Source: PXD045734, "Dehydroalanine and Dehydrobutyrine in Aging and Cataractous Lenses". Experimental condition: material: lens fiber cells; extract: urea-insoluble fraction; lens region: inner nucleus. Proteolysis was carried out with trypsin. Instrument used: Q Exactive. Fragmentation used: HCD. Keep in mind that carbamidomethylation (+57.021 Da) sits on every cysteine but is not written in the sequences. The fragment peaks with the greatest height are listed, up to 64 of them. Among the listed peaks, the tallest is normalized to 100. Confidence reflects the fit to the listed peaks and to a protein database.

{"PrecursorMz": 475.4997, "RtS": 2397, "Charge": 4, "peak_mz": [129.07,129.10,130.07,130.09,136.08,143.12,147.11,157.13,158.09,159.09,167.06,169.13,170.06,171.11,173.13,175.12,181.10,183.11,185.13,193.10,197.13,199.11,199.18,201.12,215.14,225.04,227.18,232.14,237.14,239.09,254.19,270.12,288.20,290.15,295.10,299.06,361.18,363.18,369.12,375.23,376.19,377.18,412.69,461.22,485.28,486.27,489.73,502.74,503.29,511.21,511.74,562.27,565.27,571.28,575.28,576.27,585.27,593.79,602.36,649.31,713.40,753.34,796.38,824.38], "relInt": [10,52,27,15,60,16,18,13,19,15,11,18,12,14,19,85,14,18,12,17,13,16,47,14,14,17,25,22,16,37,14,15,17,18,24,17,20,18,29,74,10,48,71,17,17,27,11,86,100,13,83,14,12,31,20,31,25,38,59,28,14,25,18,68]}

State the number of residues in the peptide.
Its length is 16 residues.

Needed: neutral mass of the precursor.
Multiplying (m/z − 1.00728) by 4 gives a neutral mass of 1897.970 Da.

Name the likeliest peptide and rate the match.
REWGSHAPTFQVQSIR
P(correct): 0.99

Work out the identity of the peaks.
y1-NH3+ = 158.09, W immonium = 159.09, int. PT-CO = 171.11, int. SI-CO = 173.13, y1+ = 175.12, int. PT-H2O = 181.10, int. SI-H2O = 183.11, int. PT = 199.11, int. SI = 201.12, y2+ = 288.20, y3+ = 375.23, b6++ = 377.18, b7++ = 412.69, b8++ = 461.22, y4-H2O+ = 485.28, y4-NH3+ = 486.27, b9-H2O++ = 502.74, y4+ = 503.29, b9++ = 511.74, b10-H2O++ = 576.27, b10++ = 585.27, y5+ = 602.36, b11++ = 649.31, b6+ = 753.34, a7+ = 796.38, b7+ = 824.38

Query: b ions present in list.
b6, b7, b8, b9, b10 and b11.

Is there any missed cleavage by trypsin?
n = 1; after R1.